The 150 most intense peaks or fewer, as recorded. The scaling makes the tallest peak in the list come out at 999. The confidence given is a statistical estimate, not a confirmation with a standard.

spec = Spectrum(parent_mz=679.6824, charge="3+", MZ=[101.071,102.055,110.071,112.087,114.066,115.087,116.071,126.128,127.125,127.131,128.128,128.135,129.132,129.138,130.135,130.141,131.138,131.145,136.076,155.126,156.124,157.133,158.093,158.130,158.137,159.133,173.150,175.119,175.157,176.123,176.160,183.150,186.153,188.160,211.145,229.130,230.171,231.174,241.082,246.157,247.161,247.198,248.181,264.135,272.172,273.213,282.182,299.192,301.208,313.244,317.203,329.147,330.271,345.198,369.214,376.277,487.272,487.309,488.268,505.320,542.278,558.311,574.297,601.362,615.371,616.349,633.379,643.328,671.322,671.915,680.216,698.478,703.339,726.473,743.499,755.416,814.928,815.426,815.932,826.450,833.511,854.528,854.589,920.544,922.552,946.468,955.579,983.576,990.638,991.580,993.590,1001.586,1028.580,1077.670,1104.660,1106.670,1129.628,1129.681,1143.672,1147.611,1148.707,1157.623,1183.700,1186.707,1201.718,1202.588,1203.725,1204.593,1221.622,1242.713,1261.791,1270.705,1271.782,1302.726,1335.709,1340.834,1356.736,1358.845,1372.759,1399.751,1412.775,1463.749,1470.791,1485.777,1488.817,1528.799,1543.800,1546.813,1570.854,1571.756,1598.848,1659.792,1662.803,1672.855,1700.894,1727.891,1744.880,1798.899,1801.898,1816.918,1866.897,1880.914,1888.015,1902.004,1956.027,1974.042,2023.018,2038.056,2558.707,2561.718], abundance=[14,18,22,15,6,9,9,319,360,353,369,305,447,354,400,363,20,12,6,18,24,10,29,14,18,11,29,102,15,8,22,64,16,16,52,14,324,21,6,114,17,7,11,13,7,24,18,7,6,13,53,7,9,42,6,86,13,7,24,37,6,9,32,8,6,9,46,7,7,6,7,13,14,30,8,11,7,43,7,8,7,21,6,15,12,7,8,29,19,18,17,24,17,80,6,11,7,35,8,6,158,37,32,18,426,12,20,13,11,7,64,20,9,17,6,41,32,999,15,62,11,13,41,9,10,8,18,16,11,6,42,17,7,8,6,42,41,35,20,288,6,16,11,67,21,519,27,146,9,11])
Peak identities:
m/z 175.12: y_1 +R
m/z 246.16: y_2 +A
m/z 574.30: y_5 +AQE
m/z 703.34: y_6 +E
m/z 1302.73: y_9 +K[TMT6plex]EL
m/z 345.20: b_1 +[TMT6plex]-D
m/z 1221.62: b_6
m/z 1463.75: b_8 +LE
m/z 158.09: y_1-NH3
m/z 229.13: y_2-NH3
m/z 542.28: b_3-CH4SO
m/z 671.32: b_4-CH4SO
m/z 1028.58: b_5-CH4SO
m/z 1157.62: b_6-CH4SO
m/z 1204.59: b_6-NH3
m/z 1270.71: b_7-CH4SO
m/z 1399.75: b_8-CH4SO
m/z 1470.79: b_9-CH4SO
m/z 1598.85: b_10-CH4SO
m/z 1727.89: b_11-CH4SO
m/z 317.20: a_1
m/z 101.07: Imm-Q
m/z 102.06: Imm-E
m/z 112.09: Imm-R-NH3
m/z 230.17: whole tag
m/z 126.13: reporter
m/z 127.13: reporter
m/z 127.13: reporter
m/z 128.13: reporter
m/z 128.14: reporter
m/z 129.13: reporter
m/z 129.14: reporter
m/z 130.14: reporter
m/z 130.14: reporter
m/z 131.14: reporter
m/z 131.15: reporter
m/z 176.12: y_1 iso1
m/z 231.17: whole tag iso1
m/z 247.16: y_2 iso1
Putative peptide: [TMT6plex]-DM[Oxidation]NEK[TMT6plex]ELEAQEAR [90%]
Intensity explained: 50%
Neutral mass: 2036.025 Da
Order not fixed by the main ion series: M2-E4, K5-E6, A9-E11

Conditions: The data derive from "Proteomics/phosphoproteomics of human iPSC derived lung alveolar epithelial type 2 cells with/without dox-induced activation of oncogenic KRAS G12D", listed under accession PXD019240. The sample was sourced from Homo sapiens. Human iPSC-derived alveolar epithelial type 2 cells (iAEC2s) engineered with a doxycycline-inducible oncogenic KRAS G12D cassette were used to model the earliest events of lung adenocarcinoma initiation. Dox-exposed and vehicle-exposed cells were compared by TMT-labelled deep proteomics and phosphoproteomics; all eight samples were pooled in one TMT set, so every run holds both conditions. Experimental condition: strain: iPSC line with NKX2-1 GFP and SFTPC tdTomato reporters; material: iPSC-derived alveolar epithelial type 2 cells; genotype: doxycycline-inducible KRAS G12D in AAVS1; extract: whole proteome; tmt mix: doxycycline vs vehicle. Proteolysis was carried out with trypsin. What were the spectra measured on? Q Exactive HF-X. Processing: isotope clusters collapsed and converted to charge 1; other peaks left as measured.